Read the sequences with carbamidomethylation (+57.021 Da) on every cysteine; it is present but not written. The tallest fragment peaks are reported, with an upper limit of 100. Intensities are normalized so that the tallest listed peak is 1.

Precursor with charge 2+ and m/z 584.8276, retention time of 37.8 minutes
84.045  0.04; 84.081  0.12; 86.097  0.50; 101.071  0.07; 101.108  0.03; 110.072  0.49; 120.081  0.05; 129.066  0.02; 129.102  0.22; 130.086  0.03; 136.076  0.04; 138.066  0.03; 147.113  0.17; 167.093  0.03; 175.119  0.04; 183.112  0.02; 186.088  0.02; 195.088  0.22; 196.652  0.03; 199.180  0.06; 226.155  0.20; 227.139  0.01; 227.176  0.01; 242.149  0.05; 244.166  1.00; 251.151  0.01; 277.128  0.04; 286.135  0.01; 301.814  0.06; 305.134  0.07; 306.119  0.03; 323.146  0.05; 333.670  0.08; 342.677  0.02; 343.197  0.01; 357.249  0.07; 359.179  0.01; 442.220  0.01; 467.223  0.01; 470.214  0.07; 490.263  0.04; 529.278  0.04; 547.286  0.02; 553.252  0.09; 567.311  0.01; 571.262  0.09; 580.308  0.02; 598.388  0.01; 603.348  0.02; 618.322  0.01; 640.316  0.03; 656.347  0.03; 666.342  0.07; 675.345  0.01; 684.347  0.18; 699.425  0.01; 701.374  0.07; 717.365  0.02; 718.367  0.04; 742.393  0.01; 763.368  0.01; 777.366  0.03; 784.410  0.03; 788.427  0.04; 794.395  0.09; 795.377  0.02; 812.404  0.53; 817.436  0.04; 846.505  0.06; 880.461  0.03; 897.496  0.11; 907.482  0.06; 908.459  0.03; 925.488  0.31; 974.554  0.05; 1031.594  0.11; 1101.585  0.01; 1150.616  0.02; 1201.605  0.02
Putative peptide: HGQFTLQIPK
Match confidence: 99%
Alternative assignments: none
Modified residues: none
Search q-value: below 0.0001
Organism: Sordaria macrospora
Observed mass: 1167.641 Da
Order taken from the database: none
Peak identities:
84.045  immonium Q-17
84.081  immonium K-17
86.097  immonium L/I
101.071  immonium Q
101.108  immonium K
110.072  immonium H
120.081  immonium F
129.102  y1-18
130.086  y1-17
147.113  y1
167.093  a2
186.088  int. GQ
195.088  b2
226.155  y2-18
227.139  y2-17
242.149  int. LQ
244.166  y2
277.128  b5-18(2+)
286.135  b5(2+)
305.134  b3-18
306.119  b3-17
323.146  b3
333.670  b6-18(2+)
342.677  b6(2+)
343.197  int. TLQ
357.249  y3
442.220  a4
470.214  b4
490.263  int. QFTL
553.252  b5-18
571.262  b5
598.388  y5
656.347  a6
666.342  b6-18
684.347  b6
784.410  a7
794.395  b7-18
795.377  b7-17
812.404  b7
846.505  y7
897.496  a8
907.482  b8-18
908.459  b8-17
925.488  b8
1031.594  y9

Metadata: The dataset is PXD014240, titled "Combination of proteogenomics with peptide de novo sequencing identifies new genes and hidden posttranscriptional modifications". Derived from Sordaria macrospora. Sample details: strain: R19027 (wild type); genotype: wild type; genome: PRJNA391581; material: mycelium; time: 7 days; medium: BMM liquid medium; method: trypsin digestion, pH 8. Protein digestion was performed with trypsin.